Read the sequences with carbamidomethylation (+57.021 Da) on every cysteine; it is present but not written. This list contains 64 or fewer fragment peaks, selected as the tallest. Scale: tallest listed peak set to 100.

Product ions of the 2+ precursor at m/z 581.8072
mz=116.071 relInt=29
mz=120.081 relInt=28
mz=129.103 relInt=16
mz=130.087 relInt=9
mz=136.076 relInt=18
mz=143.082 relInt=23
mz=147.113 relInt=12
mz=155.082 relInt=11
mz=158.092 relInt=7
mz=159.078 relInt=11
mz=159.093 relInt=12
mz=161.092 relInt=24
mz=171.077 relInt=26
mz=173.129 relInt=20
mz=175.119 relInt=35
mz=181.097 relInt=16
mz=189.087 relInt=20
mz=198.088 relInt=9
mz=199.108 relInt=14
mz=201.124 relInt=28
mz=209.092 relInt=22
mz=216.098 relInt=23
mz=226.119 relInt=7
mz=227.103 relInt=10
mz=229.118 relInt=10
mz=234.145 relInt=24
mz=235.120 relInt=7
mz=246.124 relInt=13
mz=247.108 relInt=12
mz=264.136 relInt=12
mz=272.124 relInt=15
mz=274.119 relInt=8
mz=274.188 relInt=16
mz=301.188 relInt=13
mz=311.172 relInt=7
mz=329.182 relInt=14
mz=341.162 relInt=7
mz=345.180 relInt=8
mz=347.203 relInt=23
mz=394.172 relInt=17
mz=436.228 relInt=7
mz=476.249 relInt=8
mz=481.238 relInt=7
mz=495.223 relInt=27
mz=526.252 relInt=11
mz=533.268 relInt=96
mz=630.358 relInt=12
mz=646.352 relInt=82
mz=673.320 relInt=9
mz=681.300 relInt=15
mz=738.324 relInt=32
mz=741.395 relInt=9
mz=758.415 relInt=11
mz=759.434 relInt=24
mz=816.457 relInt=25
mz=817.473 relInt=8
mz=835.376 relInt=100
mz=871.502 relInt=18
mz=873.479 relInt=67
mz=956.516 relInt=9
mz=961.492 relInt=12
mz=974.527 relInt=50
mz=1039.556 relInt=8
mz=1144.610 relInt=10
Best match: STTGGLLGEATR
Probability correct: 0.99
Close rivals: -
Modified residues: none
Elemental formula: C47H83N15O19
Calculated mass: 1161.5990 Da
Precursor mass error: +0.8 ppm
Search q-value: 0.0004
Protein's organism: Spodoptera frugiperda
Precursor neutral mass: 1161.600 Da
Marked peaks: 158.09 (y1-NH3), 159.08 (int TG), 161.09 (a2), 171.08 (b2-H2O), 175.12 (y1), 189.09 (b2), 198.09 (int TGG-H2O), 216.10 (int TGG), 272.12 (b3-H2O), 329.18 (int TGGL), 347.20 (y3), 476.25 (y4), 533.27 (y5), 646.35 (y6), 759.43 (y7), 816.46 (y8), 873.48 (y9), 956.52 (y10-H2O), 974.53 (y10)

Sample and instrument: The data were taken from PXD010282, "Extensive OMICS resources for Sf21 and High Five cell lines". The study covers Spodoptera frugiperda and Trichoplusia ni. Sample conditions: strain: Sf21; material: cells; extract: tryptic peptides, high pH reversed-phase prefractionated; method: MaxQuant Andromeda peak list, HCD FTMS. The proteins underwent trypsin digestion. Note that fragments of known charge are reported as if singly charged.